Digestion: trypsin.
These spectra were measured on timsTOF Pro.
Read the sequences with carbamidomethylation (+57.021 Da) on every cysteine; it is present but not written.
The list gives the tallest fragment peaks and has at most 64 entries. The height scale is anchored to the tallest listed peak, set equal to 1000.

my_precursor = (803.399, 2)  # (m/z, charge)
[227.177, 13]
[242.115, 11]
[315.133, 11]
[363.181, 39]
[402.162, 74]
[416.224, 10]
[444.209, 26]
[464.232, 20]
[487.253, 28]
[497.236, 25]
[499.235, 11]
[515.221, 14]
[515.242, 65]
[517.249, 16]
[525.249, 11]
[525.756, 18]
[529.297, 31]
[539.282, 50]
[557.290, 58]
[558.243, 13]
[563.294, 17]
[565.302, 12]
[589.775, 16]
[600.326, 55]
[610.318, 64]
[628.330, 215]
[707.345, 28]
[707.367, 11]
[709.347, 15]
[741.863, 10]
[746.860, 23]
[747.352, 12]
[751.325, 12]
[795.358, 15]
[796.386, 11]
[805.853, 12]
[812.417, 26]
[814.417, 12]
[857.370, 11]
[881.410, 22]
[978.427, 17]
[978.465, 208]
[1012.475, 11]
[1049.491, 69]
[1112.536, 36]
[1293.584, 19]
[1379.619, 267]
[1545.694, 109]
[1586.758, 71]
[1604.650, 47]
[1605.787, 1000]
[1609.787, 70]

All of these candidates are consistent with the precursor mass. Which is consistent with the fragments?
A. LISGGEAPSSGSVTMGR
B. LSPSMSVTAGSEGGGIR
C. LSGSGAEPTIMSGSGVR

The answer is LISGGEAPSSGSVTMGR, option A. Matching b and y ions: 15 for A, 1 for B and 1 for C.

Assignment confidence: 99%
Ion assignments:
mz,ion
227.18,b(2)
363.18,y(3)
464.23,y(4)
515.24,int(PSSGSV)
525.25,y(11)^2+
529.30,a(6)
539.28,b(6)-H2O
557.29,b(6)
563.29,y(5)
589.78,y(12)^2+
610.32,b(7)-H2O
628.33,b(7)
707.35,y(7)
707.37,b(8)-H2O
746.86,y(16)^2+
812.42,b(9)
881.41,y(9)
978.47,y(10)
1049.49,y(11)
1379.62,y(15)
1605.79,parent